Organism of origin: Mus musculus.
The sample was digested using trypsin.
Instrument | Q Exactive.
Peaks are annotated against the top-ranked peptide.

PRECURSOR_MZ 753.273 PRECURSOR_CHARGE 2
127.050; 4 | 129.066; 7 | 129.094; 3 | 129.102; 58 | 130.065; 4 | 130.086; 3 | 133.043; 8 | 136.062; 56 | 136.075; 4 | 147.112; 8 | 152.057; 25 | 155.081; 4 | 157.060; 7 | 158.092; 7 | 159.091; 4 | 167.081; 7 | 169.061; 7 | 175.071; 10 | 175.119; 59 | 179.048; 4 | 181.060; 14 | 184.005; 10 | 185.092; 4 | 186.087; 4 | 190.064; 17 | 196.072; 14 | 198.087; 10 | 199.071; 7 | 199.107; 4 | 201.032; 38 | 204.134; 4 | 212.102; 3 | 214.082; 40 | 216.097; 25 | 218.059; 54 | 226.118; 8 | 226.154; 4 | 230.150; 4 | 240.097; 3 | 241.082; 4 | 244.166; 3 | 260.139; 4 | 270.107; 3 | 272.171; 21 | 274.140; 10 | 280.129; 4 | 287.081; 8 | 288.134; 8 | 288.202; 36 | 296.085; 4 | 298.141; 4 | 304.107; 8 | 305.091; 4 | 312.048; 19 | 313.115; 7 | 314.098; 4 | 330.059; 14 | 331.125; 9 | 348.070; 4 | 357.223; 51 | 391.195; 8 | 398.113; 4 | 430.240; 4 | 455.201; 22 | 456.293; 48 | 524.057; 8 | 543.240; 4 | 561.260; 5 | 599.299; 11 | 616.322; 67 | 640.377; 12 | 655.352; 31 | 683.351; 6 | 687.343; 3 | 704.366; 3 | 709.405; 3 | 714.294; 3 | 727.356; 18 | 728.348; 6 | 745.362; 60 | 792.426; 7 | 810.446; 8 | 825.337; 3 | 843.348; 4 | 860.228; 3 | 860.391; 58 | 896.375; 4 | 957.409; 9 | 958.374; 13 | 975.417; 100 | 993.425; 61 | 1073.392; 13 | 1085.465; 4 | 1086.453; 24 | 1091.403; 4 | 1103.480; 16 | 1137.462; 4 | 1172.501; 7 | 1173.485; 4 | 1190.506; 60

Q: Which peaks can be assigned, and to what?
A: 175.119: y1 +R; 288.202: y2 +L; 455.201: y3 +S[Phospho]; 714.294: y5 +C[Carbamidomethyl]V; 843.348: y6 +E; 958.374: y7 +D; 1073.392: y8 +D; 218.059: b2 +GC[Carbamidomethyl]; 305.091: b3 +S; 158.092: y1-NH3; 357.223: y3-H3PO4; 456.293: y4-H3PO4; 616.322: y5-H3PO4; 745.362: y6-H3PO4; 825.337: y6-H2O; 860.391: y7-H3PO4; 975.417: y8-H3PO4; 1103.480: y9-H3PO4; 1190.506: y10-H3PO4; 287.081: b3-H2O; 190.064: a2; 198.087: SQ-H2O internal; 216.097: SQ internal; 313.115: SQD-H2O internal; 331.125: SQD internal; 133.043: immonium C(cam)

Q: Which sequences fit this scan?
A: GC[Carbamidomethyl]SQDDEC[Carbamidomethyl]VS[Phospho]LR [99%]

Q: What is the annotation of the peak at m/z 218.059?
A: The peak at m/z 218.059 belongs to b2, i.e. the first 2 residues (GC), charge 1+.